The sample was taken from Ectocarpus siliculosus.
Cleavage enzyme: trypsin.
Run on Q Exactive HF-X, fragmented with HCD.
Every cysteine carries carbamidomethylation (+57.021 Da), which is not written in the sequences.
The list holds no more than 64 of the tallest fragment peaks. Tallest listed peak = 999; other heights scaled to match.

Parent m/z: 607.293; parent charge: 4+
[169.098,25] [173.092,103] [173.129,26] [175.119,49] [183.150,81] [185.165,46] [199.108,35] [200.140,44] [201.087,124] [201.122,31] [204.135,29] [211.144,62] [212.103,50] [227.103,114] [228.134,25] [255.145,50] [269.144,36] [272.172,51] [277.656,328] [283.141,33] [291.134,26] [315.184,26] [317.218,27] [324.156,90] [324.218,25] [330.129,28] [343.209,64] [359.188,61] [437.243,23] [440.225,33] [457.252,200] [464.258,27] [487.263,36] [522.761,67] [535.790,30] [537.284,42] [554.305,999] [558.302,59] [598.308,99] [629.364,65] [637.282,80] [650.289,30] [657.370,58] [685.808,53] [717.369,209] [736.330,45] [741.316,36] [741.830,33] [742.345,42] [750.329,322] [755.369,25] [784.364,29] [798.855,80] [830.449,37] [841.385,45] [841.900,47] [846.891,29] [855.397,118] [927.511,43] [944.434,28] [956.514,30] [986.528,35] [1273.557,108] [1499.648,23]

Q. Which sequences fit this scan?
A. AEEGGKAKEDEEPEPLYPNAPR (confidence 99%)

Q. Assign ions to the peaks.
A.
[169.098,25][int(AP)] [173.092,103][a2] [173.129,26][none] [175.119,49][y1] [183.150,81][int(PL-CO)] [185.165,46][none] [199.108,35][int(EP-CO)] [200.140,44][int(KA)] [201.087,124][b2] [201.122,31][none] [204.135,29][none] [211.144,62][int(PL)] [212.103,50][int(PN)] [227.103,114][int(EP)] [228.134,25][none] [255.145,50][y2-NH3] [269.144,36][y5-NH3^2+] [272.172,51][y2] [277.656,328][y5^2+] [283.141,33][int(PNA)] [291.134,26][none] [315.184,26][none] [317.218,27][none] [324.156,90][int(PEP)] [324.218,25][none] [330.129,28][b3] [343.209,64][y3] [359.188,61][y6^2+] [437.243,23][int(PEPL)] [440.225,33][y4-NH3] [457.252,200][y4] [464.258,27][y8^2+] [487.263,36][none] [522.761,67][none] [535.790,30][none] [537.284,42][y5-NH3] [554.305,999][y5] [558.302,59][none] [598.308,99][none] [629.364,65][none] [637.282,80][b12^2+] [650.289,30][none] [657.370,58][none] [685.808,53][b13^2+] [717.369,209][y6] [736.330,45][none] [741.316,36][none] [741.830,33][none] [742.345,42][none] [750.329,322][b14^2+] [755.369,25][none] [784.364,29][none] [798.855,80][b15^2+] [830.449,37][y7] [841.385,45][none] [841.900,47][none] [846.891,29][b16-NH3^2+] [855.397,118][b16^2+] [927.511,43][y8] [944.434,28][none] [956.514,30][none] [986.528,35][none] [1273.557,108][b12] [1499.648,23][b14]

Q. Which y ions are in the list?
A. y1, y2, y3, y4, y5, y6, y7 and y8.

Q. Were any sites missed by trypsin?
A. n = 2; after K6 and K8.

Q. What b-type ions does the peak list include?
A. b2, b3, b12, b13, b14, b15 and b16.